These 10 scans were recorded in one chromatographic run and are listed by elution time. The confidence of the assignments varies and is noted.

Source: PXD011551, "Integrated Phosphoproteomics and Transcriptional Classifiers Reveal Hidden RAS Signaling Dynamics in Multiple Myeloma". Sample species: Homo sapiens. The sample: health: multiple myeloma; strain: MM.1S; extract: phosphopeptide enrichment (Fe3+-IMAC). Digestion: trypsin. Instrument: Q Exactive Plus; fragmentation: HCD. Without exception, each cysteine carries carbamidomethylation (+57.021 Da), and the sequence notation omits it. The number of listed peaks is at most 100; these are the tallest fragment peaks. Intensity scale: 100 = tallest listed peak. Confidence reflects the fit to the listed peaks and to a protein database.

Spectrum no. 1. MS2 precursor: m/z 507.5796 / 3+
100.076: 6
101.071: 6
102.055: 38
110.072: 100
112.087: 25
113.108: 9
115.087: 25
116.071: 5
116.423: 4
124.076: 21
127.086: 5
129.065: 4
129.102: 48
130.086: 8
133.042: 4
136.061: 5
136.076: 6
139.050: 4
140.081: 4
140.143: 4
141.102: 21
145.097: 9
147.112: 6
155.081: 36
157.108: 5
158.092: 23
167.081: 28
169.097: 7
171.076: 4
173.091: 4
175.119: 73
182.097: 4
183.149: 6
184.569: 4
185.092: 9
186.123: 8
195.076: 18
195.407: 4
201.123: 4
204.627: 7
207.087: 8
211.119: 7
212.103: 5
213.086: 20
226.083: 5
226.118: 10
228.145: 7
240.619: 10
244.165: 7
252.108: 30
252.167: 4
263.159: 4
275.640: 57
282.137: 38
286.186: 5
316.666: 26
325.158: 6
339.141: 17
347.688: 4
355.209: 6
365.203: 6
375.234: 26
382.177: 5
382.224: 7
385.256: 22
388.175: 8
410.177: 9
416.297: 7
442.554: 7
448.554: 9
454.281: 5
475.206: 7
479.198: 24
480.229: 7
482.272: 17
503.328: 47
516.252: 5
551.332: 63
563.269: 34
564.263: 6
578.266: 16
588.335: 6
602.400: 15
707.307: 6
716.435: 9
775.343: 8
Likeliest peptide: HNSAS[Phospho]VENVSLRK [98%]
Theoretical neutral mass: 1519.7144 Da
Precursor mass error: +1.7 ppm
Matched intensity: 33%
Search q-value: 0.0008
Observed mass: 1519.717 Da
Labelled peaks: 147.112 = y1, 416.297 = y3, 503.328 = y4, 252.167 = y4²⁺, 602.400 = y5, 716.435 = y6, 252.108 = b2, 339.141 = b3, 410.177 = b4, 129.102 = y1-H2O, 130.086 = y1-NH3, 286.186 = y2-NH3, 479.198 = b5-H3PO4, 578.266 = b6-H3PO4, 707.307 = b7-H3PO4, 102.055 = imm(E), 110.072 = imm(H), 112.087 = imm(R-NH3)

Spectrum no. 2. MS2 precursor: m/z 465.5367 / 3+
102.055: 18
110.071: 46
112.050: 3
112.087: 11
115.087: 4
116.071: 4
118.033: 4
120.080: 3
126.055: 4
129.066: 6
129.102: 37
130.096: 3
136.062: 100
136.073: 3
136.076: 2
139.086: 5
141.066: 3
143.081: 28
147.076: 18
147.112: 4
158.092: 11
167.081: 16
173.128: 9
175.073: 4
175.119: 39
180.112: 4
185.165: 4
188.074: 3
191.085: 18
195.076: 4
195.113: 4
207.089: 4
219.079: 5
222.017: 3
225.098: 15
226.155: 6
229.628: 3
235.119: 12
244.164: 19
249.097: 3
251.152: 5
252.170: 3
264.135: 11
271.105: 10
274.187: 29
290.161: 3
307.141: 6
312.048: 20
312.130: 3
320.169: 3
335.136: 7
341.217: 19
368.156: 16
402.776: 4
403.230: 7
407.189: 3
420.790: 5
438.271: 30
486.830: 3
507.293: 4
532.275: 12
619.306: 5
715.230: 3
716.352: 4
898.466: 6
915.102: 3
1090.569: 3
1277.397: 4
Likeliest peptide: SSSHLS[Phospho]PSEEVR [98%]
Theoretical neutral mass: 1393.5875 Da
Precursor mass error: +0.6 ppm
Matched intensity: 29%
Observed mass: 1393.588 Da
Labelled peaks: 175.119 = y1, 274.187 = y2, 403.230 = y3, 532.275 = y4, 619.306 = y5, 716.352 = y6, 175.073 = b2, 158.092 = y1-NH3, 898.466 = y8-H3PO4, 147.076 = a2, 312.130 = internal SSH, 102.055 = imm(E), 110.071 = imm(H), 112.087 = imm(R-NH3)

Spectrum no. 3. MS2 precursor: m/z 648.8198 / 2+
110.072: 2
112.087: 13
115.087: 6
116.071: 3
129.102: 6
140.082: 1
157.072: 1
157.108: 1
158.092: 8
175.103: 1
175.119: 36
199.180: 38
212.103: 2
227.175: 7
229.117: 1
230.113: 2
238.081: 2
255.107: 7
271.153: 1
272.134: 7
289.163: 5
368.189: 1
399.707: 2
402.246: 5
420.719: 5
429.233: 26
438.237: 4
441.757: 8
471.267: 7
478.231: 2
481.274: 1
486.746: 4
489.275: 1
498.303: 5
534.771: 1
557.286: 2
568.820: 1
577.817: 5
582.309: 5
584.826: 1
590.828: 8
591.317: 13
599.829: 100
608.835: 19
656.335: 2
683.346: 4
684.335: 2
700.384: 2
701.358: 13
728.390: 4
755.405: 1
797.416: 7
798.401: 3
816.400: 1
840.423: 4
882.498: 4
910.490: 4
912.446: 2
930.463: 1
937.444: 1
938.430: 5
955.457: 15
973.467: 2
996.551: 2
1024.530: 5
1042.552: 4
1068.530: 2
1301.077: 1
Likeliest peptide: LIDRTES[Phospho]LNR [95%]
Theoretical neutral mass: 1295.6235 Da
Precursor mass error: +1.2 ppm
Matched intensity: 62%
Observed mass: 1295.625 Da
Labelled peaks: 175.119 = y1, 289.163 = y2, 402.246 = y3, 227.175 = b2, 498.303 = b4, 728.390 = b6, 157.108 = y1-H2O, 158.092 = y1-NH3, 271.153 = y2-H2O, 272.134 = y2-NH3, 471.267 = y4-H3PO4, 701.358 = y6-H3PO4, 429.233 = y7-H3PO4²⁺, 486.746 = y8-H3PO4²⁺, 481.274 = b4-NH3, 797.416 = b7-H3PO4, 199.180 = a2, 599.829 = parent-H3PO4²⁺, 229.117 = internal ID, 112.087 = imm(R-NH3)

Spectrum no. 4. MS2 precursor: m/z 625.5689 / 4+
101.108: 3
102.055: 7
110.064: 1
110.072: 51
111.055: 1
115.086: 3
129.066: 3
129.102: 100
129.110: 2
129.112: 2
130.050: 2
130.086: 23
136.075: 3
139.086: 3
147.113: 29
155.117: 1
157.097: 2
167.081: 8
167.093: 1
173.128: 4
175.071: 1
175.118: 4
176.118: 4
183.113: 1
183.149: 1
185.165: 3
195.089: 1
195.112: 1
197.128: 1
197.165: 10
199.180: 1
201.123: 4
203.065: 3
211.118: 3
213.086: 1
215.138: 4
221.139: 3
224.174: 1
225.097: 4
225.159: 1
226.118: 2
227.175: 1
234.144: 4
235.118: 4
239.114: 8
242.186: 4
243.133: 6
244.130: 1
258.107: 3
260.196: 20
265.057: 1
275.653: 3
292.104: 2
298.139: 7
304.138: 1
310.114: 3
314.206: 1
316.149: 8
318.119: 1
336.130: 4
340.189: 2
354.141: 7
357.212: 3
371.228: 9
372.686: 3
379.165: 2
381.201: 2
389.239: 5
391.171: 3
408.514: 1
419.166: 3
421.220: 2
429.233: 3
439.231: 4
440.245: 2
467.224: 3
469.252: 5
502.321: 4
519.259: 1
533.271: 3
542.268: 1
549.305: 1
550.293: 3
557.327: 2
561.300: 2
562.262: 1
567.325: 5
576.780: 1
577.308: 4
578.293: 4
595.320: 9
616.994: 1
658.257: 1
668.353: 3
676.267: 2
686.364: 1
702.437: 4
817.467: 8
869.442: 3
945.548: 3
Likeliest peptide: KIDTHPS[Phospho]PSHSSTVKDSLIELK [75%]; KIDTHPSPSHS[Phospho]STVKDSLIELK [5%]; KIDTHPSPS[Phospho]HSSTVKDSLIELK [5%]; KIDTHPSPSHSS[Phospho]TVKDSLIELK [5%]
Observed mass: 2498.246 Da
Labelled peaks for the leading candidate: 147.113 = y1, 260.196 = y2, 389.239 = y3, 502.321 = y4, 702.437 = y6, 817.467 = y7, 242.186 = b2, 357.212 = b3, 595.320 = b5, 129.102 = y1-H2O, 130.086 = y1-NH3, 371.228 = y3-H2O, 224.174 = b2-H2O, 225.159 = b2-NH3, 340.189 = b3-NH3, 440.245 = b4-H2O, 577.308 = b5-H2O, 578.293 = b5-NH3, 381.201 = b7-H3PO4²⁺, 101.108 = a1, 567.325 = a5, 298.139 = internal DSL-H2O, 314.206 = internal SLI, 316.149 = internal DSL, 336.130 = internal DTH-H2O, 354.141 = internal DTH, 429.233 = internal DSLI, 467.224 = internal IDTH, 102.055 = imm(E), 110.072 = imm(H)

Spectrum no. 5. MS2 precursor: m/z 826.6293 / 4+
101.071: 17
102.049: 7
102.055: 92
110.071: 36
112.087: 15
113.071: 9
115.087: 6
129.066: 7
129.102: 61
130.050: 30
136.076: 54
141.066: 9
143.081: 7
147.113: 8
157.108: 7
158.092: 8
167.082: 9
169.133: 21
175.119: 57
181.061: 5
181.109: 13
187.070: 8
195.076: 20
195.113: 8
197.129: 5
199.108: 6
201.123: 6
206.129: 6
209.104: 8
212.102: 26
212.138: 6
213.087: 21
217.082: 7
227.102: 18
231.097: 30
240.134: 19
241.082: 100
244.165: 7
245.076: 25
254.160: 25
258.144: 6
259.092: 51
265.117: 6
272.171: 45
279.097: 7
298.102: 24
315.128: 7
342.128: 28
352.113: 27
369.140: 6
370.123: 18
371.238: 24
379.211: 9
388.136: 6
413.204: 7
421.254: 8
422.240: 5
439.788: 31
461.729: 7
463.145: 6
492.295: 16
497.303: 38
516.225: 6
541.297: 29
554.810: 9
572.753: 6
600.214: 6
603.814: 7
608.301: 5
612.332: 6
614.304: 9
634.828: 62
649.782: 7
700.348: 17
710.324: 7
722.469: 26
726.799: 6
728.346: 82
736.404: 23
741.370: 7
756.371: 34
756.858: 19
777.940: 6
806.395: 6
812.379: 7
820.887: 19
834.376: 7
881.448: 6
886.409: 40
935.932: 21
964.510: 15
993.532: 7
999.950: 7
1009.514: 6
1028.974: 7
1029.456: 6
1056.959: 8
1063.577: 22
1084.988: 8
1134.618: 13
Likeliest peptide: RPQYS[Phospho]NPPVQGEVMEGADNQGAGEQGRPVR [90%]
Theoretical neutral mass: 3302.4888 Da
Precursor mass error: -0.2 ppm
Matched intensity: 35%
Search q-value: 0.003
Observed mass: 3302.488 Da
Labelled peaks: 175.119 = y1, 371.238 = y3, 634.828 = y12²⁺, 756.371 = y15²⁺, 820.887 = y16²⁺, 886.409 = y17²⁺, 935.932 = y18²⁺, 1028.974 = y20²⁺, 254.160 = b2, 157.108 = y1-H2O, 158.092 = y1-NH3, 881.448 = y8-NH3, 1009.514 = y10-NH3, 812.379 = y16-NH3²⁺, 614.304 = b5-H3PO4, 728.346 = b6-H3PO4, 413.204 = b7-H3PO4²⁺, 461.729 = b8-H3PO4²⁺, 315.128 = internal QGE, 422.240 = internal PPVQ, 608.301 = internal PPVQGE, 101.071 = imm(Q), 102.055 = imm(E), 112.087 = imm(R-NH3), 136.076 = imm(Y)

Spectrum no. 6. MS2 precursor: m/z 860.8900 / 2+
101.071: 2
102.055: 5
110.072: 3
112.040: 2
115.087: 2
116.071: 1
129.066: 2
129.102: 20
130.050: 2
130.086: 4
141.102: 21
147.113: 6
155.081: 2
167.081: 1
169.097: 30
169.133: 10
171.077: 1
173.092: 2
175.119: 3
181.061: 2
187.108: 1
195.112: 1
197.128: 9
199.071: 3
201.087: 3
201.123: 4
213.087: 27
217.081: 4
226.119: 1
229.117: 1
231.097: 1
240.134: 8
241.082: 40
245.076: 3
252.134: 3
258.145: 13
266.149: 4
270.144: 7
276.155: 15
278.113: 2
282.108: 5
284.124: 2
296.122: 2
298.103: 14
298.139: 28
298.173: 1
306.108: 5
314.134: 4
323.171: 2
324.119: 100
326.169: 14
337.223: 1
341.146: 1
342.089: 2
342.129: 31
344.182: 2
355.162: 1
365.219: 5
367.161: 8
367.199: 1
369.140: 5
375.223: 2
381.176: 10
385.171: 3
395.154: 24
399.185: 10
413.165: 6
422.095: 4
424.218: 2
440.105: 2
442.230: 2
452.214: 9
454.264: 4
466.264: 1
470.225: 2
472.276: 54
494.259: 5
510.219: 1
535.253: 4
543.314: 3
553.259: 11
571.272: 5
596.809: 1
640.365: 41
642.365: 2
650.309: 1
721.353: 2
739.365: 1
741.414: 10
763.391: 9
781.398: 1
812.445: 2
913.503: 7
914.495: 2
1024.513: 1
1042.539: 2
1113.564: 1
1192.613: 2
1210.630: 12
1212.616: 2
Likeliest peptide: [Acetyl]-S[Phospho]ETAPAETATPAPVEK [95%]; [Acetyl]-SET[Phospho]APAETATPAPVEK [5%]
Theoretical neutral mass: 1719.7604 Da
Precursor mass error: +2.9 ppm
Matched intensity: 49%
Observed mass: 1719.765 Da
Labelled peaks for the leading candidate: 147.113 = y1, 276.155 = y2, 375.223 = y3, 472.276 = y4, 543.314 = y5, 640.365 = y6, 741.414 = y7, 812.445 = y8, 913.503 = y9, 1042.539 = y10, 1210.630 = y12, 440.105 = b3, 129.102 = y1-H2O, 130.086 = y1-NH3, 258.145 = y2-H2O, 454.264 = y4-H2O, 1192.613 = y12-H2O, 596.809 = y12-H2O²⁺, 241.082 = b2-H3PO4, 342.129 = b3-H3PO4, 422.095 = b3-H2O, 413.165 = b4-H3PO4, 510.219 = b5-H3PO4, 240.134 = internal APA, 252.134 = internal TAP-H2O, 266.149 = internal PAP, 270.144 = internal TAP, 298.139 = internal PAE, 326.169 = internal PVE, 365.219 = internal PAPV, 367.199 = internal TPAP, 399.185 = internal ETAP, 470.225 = internal PAETA, 494.259 = internal PAPVE, 571.272 = internal PAETAT, 102.055 = imm(E)

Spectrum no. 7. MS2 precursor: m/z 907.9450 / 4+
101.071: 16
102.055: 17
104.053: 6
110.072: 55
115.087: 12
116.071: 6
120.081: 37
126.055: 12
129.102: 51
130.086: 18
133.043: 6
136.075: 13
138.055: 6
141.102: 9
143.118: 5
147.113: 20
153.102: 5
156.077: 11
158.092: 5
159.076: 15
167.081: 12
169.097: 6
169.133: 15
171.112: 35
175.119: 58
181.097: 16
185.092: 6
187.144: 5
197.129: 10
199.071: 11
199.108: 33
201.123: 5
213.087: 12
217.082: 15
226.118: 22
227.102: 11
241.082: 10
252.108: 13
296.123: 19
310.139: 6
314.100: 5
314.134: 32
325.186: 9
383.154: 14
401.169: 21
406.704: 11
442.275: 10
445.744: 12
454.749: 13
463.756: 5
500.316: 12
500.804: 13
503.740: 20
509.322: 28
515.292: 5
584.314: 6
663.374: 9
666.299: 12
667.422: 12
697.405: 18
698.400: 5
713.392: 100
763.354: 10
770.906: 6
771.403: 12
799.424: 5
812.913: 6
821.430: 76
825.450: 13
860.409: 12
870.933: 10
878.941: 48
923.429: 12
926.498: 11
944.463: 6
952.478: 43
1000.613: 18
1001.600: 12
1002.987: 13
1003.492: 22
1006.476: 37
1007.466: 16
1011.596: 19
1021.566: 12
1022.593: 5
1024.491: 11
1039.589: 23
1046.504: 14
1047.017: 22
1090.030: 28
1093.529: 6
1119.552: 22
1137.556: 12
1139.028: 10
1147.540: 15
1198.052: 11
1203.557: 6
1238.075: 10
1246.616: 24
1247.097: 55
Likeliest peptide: TGLSRS[Phospho]LQTLPTDSSTFDTDTFCPPRPKPVAR [90%]; TGLS[Phospho]RSLQTLPTDSSTFDTDTFCPPRPKPVAR [10%]
Theoretical neutral mass: 3627.7393 Da
Precursor mass error: +3.2 ppm
Matched intensity: 61%
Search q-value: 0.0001
Observed mass: 3627.751 Da
Labelled peaks for the leading candidate: 175.119 = y1, 442.275 = y4, 667.422 = y6, 509.322 = y9²⁺, 713.392 = y12²⁺, 770.906 = y13²⁺, 821.430 = y14²⁺, 878.941 = y15²⁺, 952.478 = y16²⁺, 1002.987 = y17²⁺, 1046.504 = y18²⁺, 1090.030 = y19²⁺, 1147.540 = y20²⁺, 1198.052 = y21²⁺, 1246.616 = y22²⁺, 159.076 = b2, 515.292 = b5, 923.429 = b8, 1024.491 = b9, 1137.556 = b10, 158.092 = y1-NH3, 1000.613 = y9-NH3, 500.804 = y9-NH3²⁺, 812.913 = y14-NH3²⁺, 1139.028 = y20-NH3²⁺, 1238.075 = y22-NH3²⁺, 584.314 = b6-H3PO4, 697.405 = b7-H3PO4, 825.450 = b8-H3PO4, 926.498 = b9-H3PO4, 1006.476 = b9-H2O, 1007.466 = b9-NH3, 463.756 = b9-H3PO4²⁺, 503.740 = b9-H2O²⁺, 1039.589 = b10-H3PO4, 1119.552 = b10-H2O, 143.118 = internal GL-CO, 169.133 = internal PV-CO, 171.112 = internal GL, 181.097 = internal PT-H2O, 197.129 = internal PV, 199.071 = internal TD-H2O, 199.108 = internal PT, 201.123 = internal LS, 217.082 = internal TD, 296.123 = internal PTD-H2O, 314.134 = internal PTD, 101.071 = imm(Q), 120.081 = imm(F), 133.043 = imm(C(cam)), 1003.492 = y17²⁺ 13C

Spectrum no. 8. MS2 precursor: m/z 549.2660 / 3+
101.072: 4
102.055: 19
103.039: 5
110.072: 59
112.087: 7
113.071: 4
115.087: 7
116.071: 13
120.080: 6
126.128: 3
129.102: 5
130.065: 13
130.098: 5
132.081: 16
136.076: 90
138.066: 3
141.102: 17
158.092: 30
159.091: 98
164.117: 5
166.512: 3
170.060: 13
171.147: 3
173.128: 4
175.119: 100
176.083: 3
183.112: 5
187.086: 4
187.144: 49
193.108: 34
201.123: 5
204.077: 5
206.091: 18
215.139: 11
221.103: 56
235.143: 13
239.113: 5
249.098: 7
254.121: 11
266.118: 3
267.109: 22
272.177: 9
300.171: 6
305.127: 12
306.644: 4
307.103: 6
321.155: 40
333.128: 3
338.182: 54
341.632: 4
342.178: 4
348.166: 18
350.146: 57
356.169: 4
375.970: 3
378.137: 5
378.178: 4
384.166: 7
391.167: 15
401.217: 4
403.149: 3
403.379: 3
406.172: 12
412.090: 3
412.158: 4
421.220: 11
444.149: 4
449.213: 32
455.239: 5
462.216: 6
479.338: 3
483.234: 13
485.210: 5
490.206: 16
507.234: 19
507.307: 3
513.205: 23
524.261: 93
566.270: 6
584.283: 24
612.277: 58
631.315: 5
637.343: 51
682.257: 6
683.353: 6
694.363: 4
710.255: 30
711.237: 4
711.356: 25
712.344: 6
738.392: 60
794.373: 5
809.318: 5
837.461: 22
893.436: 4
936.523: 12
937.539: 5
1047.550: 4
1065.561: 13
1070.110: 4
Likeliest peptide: VYT[Phospho]HEVVTLWYR [99%]
Theoretical neutral mass: 1644.7701 Da
Precursor mass error: +3.7 ppm
Matched intensity: 63%
Observed mass: 1644.776 Da
Labelled peaks: 175.119 = y1, 338.182 = y2, 524.261 = y3, 637.343 = y4, 738.392 = y5, 837.461 = y6, 936.523 = y7, 1065.561 = y8, 444.149 = b3, 710.255 = b5, 809.318 = b6, 158.092 = y1-NH3, 321.155 = y2-NH3, 507.234 = y3-NH3, 254.121 = y3-NH3²⁺, 1047.550 = y8-H2O, 483.234 = b4-H3PO4, 612.277 = b5-H3PO4, 306.644 = b5-H3PO4²⁺, 235.143 = a2, 682.257 = a5, 173.128 = internal VT-CO, 183.112 = internal VT-H2O, 187.144 = internal TL-CO, 201.123 = internal VT, 215.139 = internal TL, 239.113 = internal HE-CO, 249.098 = internal HE-H2O, 267.109 = internal HE, 272.177 = internal LW-CO, 300.171 = internal LW, 401.217 = internal TLW, 102.055 = imm(E), 110.072 = imm(H), 112.087 = imm(R-NH3), 136.076 = imm(Y), 159.091 = imm(W)

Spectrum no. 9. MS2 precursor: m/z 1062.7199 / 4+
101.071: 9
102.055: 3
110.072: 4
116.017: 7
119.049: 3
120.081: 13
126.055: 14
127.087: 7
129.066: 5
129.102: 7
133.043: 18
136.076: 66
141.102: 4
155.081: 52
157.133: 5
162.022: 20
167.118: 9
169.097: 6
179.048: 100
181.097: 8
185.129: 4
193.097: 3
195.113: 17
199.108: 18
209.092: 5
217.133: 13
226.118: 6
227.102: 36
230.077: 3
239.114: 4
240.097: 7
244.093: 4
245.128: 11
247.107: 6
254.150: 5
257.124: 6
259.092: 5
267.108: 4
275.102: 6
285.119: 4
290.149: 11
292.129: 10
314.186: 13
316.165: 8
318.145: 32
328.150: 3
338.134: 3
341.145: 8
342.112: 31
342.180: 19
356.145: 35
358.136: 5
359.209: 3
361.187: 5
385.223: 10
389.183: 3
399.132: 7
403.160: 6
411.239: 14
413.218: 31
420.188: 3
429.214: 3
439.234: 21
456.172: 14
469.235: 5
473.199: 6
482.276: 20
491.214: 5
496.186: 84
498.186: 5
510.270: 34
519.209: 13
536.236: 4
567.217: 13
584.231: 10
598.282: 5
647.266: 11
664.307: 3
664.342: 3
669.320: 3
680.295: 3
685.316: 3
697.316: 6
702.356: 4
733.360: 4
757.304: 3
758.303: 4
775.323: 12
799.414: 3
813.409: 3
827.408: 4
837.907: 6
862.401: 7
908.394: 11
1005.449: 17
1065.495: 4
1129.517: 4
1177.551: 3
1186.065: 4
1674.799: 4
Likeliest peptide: ALS[Phospho]SQESKPEHQGLAEPENDQLPEEYQQPPPFAPGYC [55%]; ALSS[Phospho]QESKPEHQGLAEPENDQLPEEYQQPPPFAPGYC [30%]; ALSSQES[Phospho]KPEHQGLAEPENDQLPEEYQQPPPFAPGYC [5%]
Observed mass: 4246.850 Da
Labelled peaks for the leading candidate: 179.048 = y1, 342.112 = y2, 399.132 = y3, 496.186 = y4, 908.394 = y8, 1005.449 = y9, 185.129 = b2, 567.217 = b5, 167.118 = b2-H2O, 254.150 = b3-H3PO4, 469.235 = b5-H3PO4, 598.282 = b6-H3PO4, 685.316 = b7-H3PO4, 813.409 = b8-H3PO4, 1674.799 = b16-H3PO4, 837.907 = b16-H3PO4²⁺, 1065.495 = b20-H3PO4²⁺, 1129.517 = b21-H3PO4²⁺, 1186.065 = b22-H3PO4²⁺, 157.133 = a2, 226.118 = internal APG, 316.165 = internal PFA, 318.145 = internal PGY, 338.134 = internal EPE-H2O, 341.145 = internal PEN, 342.180 = internal PPF, 356.145 = internal EPE, 358.136 = internal NDQ, 389.183 = internal APGY, 413.218 = internal PPFA, 420.188 = internal YQQ, 439.234 = internal PPPF, 456.172 = internal PEND, 510.270 = internal PPPFA, 519.209 = internal PEEY, 584.231 = internal PENDQ, 647.266 = internal PEEYQ, 697.316 = internal PENDQL, 775.323 = internal PEEYQQ, 101.071 = imm(Q), 102.055 = imm(E), 110.072 = imm(H), 120.081 = imm(F), 133.043 = imm(C(cam)), 136.076 = imm(Y)

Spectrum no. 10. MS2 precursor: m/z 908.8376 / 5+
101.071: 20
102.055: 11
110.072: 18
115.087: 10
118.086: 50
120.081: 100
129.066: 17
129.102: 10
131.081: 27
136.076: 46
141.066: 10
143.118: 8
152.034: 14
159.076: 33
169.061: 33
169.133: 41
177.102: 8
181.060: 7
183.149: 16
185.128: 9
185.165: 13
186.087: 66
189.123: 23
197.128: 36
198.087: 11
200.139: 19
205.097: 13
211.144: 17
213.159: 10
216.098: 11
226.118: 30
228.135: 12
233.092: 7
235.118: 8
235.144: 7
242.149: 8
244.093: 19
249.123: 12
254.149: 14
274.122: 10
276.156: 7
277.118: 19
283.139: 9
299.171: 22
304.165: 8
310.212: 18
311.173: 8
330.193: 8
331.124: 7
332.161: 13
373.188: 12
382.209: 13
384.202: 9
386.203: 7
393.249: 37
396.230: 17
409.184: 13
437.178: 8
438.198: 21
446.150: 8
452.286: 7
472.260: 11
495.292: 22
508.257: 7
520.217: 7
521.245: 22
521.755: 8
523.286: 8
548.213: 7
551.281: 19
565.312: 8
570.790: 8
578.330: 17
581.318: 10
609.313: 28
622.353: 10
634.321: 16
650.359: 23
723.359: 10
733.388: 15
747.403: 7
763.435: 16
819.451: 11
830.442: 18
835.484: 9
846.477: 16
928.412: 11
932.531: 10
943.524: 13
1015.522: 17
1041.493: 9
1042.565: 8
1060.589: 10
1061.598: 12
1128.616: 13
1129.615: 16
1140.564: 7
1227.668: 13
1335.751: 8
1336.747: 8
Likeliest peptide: GQPVLT[Phospho]PPDQLVIANIDQS[Phospho]DFEGFSYVNPQFVHPILQSAV [35%]; GQPVLT[Phospho]PPDQLVIANIDQSDFEGFS[Phospho]YVNPQFVHPILQSAV [30%]; GQPVLT[Phospho]PPDQLVIANIDQSDFEGFSY[Phospho]VNPQFVHPILQSAV [20%]
Observed mass: 4539.152 Da
Labelled peaks for the leading candidate: 118.086 = y1, 189.123 = y2, 276.156 = y3, 1335.751 = y12, 186.087 = b2, 283.139 = b3, 382.209 = b4, 495.292 = b5, 386.203 = y4-H2O, 846.477 = y8-H2O, 169.061 = b2-NH3, 578.330 = b6-H3PO4, 1015.522 = b10-H3PO4, 1128.616 = b11-H3PO4, 1227.668 = b12-H3PO4, 299.171 = internal IAN, 310.212 = internal PVL, 311.173 = internal VNP, 373.188 = internal PQF, 384.202 = internal FVH, 438.198 = internal PPDQ, 452.286 = internal PILQ, 551.281 = internal PPDQL, 609.313 = internal PQFVH, 101.071 = imm(Q), 102.055 = imm(E), 110.072 = imm(H), 120.081 = imm(F), 136.076 = imm(Y), 1129.615 = b11-H3PO4 13C, 1336.747 = y12 13C